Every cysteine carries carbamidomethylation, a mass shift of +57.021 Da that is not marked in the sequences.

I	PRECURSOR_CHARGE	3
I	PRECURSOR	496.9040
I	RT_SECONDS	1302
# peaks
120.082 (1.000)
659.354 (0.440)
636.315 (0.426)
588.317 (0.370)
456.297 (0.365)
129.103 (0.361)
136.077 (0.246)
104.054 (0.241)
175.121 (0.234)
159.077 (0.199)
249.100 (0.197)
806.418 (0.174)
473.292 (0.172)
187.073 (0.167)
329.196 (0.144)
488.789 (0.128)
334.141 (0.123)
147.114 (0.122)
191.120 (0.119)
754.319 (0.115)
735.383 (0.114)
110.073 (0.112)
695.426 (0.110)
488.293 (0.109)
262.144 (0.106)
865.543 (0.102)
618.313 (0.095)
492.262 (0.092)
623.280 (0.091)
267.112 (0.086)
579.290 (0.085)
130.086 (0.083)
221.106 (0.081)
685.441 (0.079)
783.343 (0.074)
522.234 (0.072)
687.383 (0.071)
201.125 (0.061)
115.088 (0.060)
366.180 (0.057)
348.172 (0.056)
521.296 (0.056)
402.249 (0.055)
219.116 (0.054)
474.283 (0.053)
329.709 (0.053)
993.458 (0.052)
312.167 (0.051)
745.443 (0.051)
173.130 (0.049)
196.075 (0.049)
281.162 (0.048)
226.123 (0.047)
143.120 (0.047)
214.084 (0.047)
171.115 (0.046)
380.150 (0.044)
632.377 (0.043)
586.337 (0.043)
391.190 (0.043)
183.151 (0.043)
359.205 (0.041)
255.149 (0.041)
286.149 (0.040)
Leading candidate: DKTDYMVGSYGPR
Confidence: 0.99
Other contenders: none
Mods: none | Elemental formula: C64H97N17O22S | Calculated mass: 1487.6715 Da | Matched intensity: 25% | Cleavages seen: 7 of 12 | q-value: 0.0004 | Protein: Rho GDP-dissociation inhibitor 1 (ARHGDIA, P52565) | Protein's organism: Homo sapiens | Precursor neutral mass: 1487.690 Da | Cleavage: one end was not made by the enzyme | Order not fixed by the main ion series: D1-K2, T3-M6, G11-P12
Ions assigned: 636.32 (y6), 136.08 (imm(Y)), 104.05 (imm(M)), 175.12 (y1), 329.20 (y3), 754.32 (b6), 735.38 (y7), 618.31 (y6-H2O), 492.26 (y4), 623.28 (y11++), 579.29 (y5), 312.17 (y3-NH3), 226.12 (b2-H2O), 380.15 (int. TDY), 255.15 (y2-NH3)

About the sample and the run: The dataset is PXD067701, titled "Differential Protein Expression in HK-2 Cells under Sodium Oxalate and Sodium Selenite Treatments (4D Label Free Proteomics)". Species sampled: Homo sapiens. The sample: strain: HK-2; material: cells. Digestion was done with trypsin. MS instrument: Q Exactive | fragmentation: HCD.